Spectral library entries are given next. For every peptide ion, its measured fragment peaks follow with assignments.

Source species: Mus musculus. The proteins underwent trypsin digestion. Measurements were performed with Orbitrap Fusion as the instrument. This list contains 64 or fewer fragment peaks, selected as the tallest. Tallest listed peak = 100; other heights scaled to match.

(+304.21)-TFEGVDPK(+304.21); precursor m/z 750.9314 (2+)
[548.375,100] <y2>
[953.493,34] <b6>
[406.263,14] <b1>
[682.375,11] <b3>
[230.171,11]
[739.397,10] <b4>
[451.321,10] <y1>
[838.468,9] <b5>
[819.496,8] <y5>
[305.215,8] <intact tag>
[405.947,7]
[1133.554,7]
[609.290,7]
[524.628,7]
[683.765,6]
[391.684,6]
[1310.178,6]
[809.829,6]
[326.187,6]
[237.211,6]
[251.066,6]
[332.010,6]
[1330.089,6]
[799.795,6]
[461.013,6]
[366.863,6]
[1080.339,6]
[207.470,6]
[778.647,6]
[1125.786,6]
[211.623,5]
[398.073,5]
[217.292,5]
[241.592,5]
[425.892,5]
[160.684,5]
[262.370,5]
[218.583,5]
[151.154,5]
[150.068,5]
[154.466,4]
[115.954,4]
[120.081,4] <imm F>
[113.909,4]
[125.877,4]
[111.587,4]
[112.587,3]
Reliability: 99%

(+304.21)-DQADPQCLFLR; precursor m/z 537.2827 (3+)
[651.366,100] <y5>
[548.301,93] <b2>
[420.243,90] <b1>
[779.424,71] <y6>
[181.535,59]
[876.479,51] <y7>
[1314.126,51]
[1264.221,50]
[227.260,49]
[834.958,49]
[479.868,49]
[1471.643,48]
[600.931,47]
[747.796,47]
[667.255,47]
[173.509,45]
[366.485,45]
[493.548,45]
[250.210,44]
[418.312,43]
[216.889,43]
[512.586,42]
[187.432,42]
[135.357,42]
[263.252,42]
[578.746,42]
[206.422,41]
[256.359,40]
[256.930,40]
[164.217,37]
[135.474,35]
[119.726,32]
[121.866,31]
[142.008,31]
[115.087,29]
[135.804,29]
[140.486,28]
[115.742,27]
Reliability: 99%